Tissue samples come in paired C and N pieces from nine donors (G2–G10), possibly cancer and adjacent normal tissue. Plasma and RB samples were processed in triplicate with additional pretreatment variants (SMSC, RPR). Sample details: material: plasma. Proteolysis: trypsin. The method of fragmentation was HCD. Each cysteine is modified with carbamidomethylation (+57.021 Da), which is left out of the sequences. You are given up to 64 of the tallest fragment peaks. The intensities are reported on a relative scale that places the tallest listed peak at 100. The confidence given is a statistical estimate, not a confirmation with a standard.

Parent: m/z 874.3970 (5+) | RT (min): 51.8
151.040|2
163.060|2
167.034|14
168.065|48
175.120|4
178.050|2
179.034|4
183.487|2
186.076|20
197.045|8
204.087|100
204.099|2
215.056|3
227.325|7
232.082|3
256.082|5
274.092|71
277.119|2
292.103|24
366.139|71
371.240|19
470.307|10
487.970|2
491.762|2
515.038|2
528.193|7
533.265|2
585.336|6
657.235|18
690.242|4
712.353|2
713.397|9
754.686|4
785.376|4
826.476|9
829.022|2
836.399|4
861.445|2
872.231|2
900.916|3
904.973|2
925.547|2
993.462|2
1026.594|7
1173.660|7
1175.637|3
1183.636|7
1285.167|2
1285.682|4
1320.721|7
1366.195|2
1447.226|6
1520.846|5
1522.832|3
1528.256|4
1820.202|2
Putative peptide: VSN(+2204.77)QTLSLFFTVLQDVPVR
Conf.: probable
PTMs: an N-glycan of composition HexNAc4Hex5NeuAc2 on N3; Molecular formula: C183H295N31O90; Calculated mass: 4366.9460 Da; Share of listed intensity explained: 81%; Bond coverage: 11 of 18; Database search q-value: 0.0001; Measured neutral mass: 4366.949 Da; Order not shown by the fragments: V1-L6, S7-L8, P17-V18
Peak annotations: 175.12 is y1; 371.24 is y3; 470.31 is y4; 585.34 is y5; 713.40 is y6; 826.48 is y7; 925.55 is y8; 1026.59 is y9; 1173.66 is y10; 1320.72 is y11; 1520.85 is y13; 712.35 is b7-H2O; 168.07 is HexNAc-2H2O; 186.08 is HexNAc-H2O; 204.09 is HexNAc; 274.09 is NeuAc-H2O; 292.10 is NeuAc; 366.14 is HexHexNAc; 528.19 is Hex2HexNAc; 657.24 is HexHexNAcNeuAc; 1183.64 is Y1^2; 1285.17 is Y2^2; 1366.20 is Y3^2; 1447.23 is Y4^2; 1528.26 is Y5^2